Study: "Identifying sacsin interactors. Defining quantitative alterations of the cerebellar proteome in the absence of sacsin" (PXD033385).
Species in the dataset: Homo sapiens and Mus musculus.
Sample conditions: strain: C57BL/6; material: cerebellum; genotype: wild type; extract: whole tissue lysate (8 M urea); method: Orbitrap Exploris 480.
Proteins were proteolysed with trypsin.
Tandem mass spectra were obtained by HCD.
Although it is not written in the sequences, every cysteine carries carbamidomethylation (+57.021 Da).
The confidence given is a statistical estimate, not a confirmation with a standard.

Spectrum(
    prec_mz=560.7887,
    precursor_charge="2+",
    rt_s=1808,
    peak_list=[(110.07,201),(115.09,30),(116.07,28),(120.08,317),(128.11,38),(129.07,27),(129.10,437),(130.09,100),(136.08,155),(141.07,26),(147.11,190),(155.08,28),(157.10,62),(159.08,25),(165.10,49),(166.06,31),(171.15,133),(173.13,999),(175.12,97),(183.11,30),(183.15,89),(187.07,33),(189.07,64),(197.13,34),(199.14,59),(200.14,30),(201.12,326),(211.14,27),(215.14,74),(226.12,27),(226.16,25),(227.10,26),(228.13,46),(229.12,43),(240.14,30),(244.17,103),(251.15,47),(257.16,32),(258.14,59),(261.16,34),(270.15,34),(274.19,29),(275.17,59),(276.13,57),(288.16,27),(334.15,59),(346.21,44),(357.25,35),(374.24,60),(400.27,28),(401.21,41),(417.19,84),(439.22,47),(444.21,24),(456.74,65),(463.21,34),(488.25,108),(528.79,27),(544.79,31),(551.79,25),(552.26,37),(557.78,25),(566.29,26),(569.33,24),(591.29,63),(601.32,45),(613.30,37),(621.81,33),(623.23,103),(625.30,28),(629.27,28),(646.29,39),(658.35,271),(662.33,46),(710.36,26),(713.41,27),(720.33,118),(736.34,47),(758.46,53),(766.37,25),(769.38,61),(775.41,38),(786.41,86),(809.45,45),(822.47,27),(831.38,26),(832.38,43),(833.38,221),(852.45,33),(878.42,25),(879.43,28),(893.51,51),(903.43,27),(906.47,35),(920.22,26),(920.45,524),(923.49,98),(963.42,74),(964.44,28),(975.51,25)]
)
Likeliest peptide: TVSLENMAQK
Reliability: secure, 99%
Chemical formula: C46H81N13O17S; Theoretical neutral mass: 1119.5594 Da; Precursor error: +3.1 ppm; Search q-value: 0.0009; Protein's organism: Mus musculus
Fragment matches: y1-H2O (129.10), y1-NH3 (130.09), y1 (147.11), a2 (173.13), b2-H2O (183.11), b2 (201.12), y2-H2O (257.16), y2-NH3 (258.14), b3-H2O (270.15), y2 (275.17), b3 (288.16), y3 (346.21), SLEN internal (444.21), y5 (591.29), y6 (720.33), y8-NH3 (903.43), y8 (920.45)